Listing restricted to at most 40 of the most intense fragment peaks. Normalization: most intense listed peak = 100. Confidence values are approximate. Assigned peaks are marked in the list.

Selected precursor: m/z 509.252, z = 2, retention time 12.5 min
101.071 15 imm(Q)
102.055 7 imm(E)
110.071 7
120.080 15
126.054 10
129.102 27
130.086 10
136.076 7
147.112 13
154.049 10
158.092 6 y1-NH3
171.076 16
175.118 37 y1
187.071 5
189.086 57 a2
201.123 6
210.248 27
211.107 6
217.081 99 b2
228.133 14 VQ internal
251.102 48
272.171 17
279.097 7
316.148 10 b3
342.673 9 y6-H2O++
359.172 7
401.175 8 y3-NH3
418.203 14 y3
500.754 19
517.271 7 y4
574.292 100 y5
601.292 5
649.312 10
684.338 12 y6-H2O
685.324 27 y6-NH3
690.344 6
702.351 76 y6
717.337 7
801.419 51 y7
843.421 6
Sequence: SEVQGVNER [confident]
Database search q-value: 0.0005; Observed mass: 1016.489 Da; Order not shown by the fragments: S1-E2, N7-E8

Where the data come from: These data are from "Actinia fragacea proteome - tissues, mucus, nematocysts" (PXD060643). The sample material stems from Actinia fragacea. Recorded for this sample: material: nematocysts; extract: SDT buffer protein extract, trypsin digest. Proteolysis was carried out with trypsin. Instrument for these spectra: Q Exactive HF.